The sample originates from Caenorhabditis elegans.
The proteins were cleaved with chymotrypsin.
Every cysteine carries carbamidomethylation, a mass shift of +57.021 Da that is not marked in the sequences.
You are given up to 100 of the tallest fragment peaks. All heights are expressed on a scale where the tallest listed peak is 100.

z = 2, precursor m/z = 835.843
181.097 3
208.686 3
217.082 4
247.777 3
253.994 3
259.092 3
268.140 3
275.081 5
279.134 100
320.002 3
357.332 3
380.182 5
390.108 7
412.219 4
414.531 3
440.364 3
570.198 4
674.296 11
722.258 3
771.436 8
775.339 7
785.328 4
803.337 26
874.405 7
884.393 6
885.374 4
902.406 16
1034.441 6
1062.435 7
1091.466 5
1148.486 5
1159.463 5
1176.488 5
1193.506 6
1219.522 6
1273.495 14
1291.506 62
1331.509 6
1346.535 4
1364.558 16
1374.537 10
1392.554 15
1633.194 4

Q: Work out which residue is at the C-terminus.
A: Tyrosine, symbol Y.

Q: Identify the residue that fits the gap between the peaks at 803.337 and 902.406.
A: Observed 99.069, residue mass 99.068, matched to valine (V).

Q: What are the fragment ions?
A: 279.134 is y2 +PY, 380.182 is y3 +T, 674.296 is b5, 803.337 is b6 +E, 902.406 is b7 +V, 1062.435 is b8 +C, 1176.488 is b10 +GG, 1291.506 is b11 +D, 1392.554 is b12 +T, 268.140 is b2-NH3, 785.328 is b6-H2O, 884.393 is b7-H2O, 885.374 is b7-NH3, 1159.463 is b10-NH3, 1273.495 is b11-H2O, 1374.537 is b12-H2O, 775.339 is a6, 874.405 is a7, 1034.441 is a8, 1148.486 is a10, 1364.558 is a12, 217.082 is internal DT, 259.092 is internal EE, 275.081 is internal CGG, 390.108 is internal CGGD

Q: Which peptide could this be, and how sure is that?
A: QREMEEVCGGDTPY
Match probability: 0.99

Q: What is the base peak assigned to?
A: Identity of m/z 279.134: y2 - the last 2 residues (PY), charge 1+.

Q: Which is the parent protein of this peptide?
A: GB1/RHD3-type G domain-containing protein (atln-1, Q9BMU4), residues 379 to 392.

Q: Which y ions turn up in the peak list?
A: y2 and y3.